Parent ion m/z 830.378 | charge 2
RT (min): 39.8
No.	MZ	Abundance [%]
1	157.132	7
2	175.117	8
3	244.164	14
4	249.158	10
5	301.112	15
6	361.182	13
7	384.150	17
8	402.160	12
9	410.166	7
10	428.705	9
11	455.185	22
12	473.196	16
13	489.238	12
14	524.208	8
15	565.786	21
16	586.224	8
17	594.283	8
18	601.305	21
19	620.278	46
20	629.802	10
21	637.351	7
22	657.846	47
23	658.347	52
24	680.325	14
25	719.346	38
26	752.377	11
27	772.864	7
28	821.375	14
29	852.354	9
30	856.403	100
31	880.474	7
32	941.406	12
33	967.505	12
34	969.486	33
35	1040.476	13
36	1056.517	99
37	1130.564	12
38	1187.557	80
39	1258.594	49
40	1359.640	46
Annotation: y(1) 175.117, y(3) 361.182, y(4) 489.238, y(5) 620.278, y(6) 719.346, y(7) 856.403, y(7)^2 428.705, y(8) 969.486, y(9) 1056.517, y(10) 1187.557, y(10)^2 594.283, y(11) 1258.594, y(11)^2 629.802, y(12) 1359.640, y(12)^2 680.325, y(14)^2 772.864, b(3) 301.112, b(4) 402.160, b(5) 473.196, b(9) 941.406, b(10) 1040.476, b(4)-H2O 384.150, b(5)-H2O 455.185, b(6)-H2O 586.224, precursor-H2O^2 821.375
Best match: DGQTAMSIHVMQGER - confident
Modified residues: none; Elemental formula: C66H110N22O24S2; Calculated mass: 1658.7505 Da; Intensity explained: 74%; Bonds covered: 12 of 14; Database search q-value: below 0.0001; Measured neutral mass: 1658.741 Da; Order not shown by the fragments: G2-Q3, G13-E14

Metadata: Proteins were cut into peptides with trypsin. The mass spectrometer used was Orbitrap Fusion Lumos, with HCD as the fragmentation method.